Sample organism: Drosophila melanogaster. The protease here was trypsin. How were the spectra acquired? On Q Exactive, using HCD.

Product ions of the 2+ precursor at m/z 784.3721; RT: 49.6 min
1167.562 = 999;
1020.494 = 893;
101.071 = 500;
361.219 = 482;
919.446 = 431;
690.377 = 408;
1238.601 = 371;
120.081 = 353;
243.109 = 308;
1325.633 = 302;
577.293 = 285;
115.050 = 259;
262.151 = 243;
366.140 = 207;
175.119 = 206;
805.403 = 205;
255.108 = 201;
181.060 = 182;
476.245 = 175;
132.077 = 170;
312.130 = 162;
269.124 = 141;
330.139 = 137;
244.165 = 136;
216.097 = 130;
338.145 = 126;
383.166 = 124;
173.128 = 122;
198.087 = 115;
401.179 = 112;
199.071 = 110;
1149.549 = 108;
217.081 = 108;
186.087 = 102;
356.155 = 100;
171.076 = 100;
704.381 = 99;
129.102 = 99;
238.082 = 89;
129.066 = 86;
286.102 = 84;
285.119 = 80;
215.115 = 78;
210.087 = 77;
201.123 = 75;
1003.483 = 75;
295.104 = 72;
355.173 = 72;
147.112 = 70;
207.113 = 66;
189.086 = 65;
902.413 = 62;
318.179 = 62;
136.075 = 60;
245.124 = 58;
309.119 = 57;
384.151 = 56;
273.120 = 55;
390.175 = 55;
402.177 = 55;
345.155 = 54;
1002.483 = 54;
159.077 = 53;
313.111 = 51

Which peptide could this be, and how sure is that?
GGQSAFTNDLTDVSR (prob. 99%)

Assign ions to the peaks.
m/z 101.071: immonium Q
m/z 115.050: b2
m/z 120.081: immonium F
m/z 159.077: internal SA
m/z 175.119: y1
m/z 186.087: internal GQ
m/z 189.086: internal TD-CO
m/z 198.087: internal QS-H2O
m/z 199.071: internal TD-H2O
m/z 215.115: a3
m/z 216.097: internal QS
m/z 217.081: internal TD
m/z 243.109: b3
m/z 245.124: y2-NH3
m/z 255.108: internal GQS-H2O
m/z 262.151: y2
m/z 273.120: internal GQS
m/z 312.130: b4-H2O
m/z 313.111: b4-NH3
m/z 330.139: b4
m/z 361.219: y3
m/z 383.166: b5-H2O
m/z 384.151: b5-NH3
m/z 401.179: b5
m/z 476.245: y4
m/z 577.293: y5
m/z 690.377: y6
m/z 805.403: y7
m/z 902.413: y8-NH3
m/z 919.446: y8
m/z 1002.483: y9-H2O
m/z 1020.494: y9
m/z 1149.549: y10-H2O
m/z 1167.562: y10
m/z 1238.601: y11
m/z 1325.633: y12

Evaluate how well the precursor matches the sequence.
Calculated m/z: 784.3710; error: +1.4 ppm.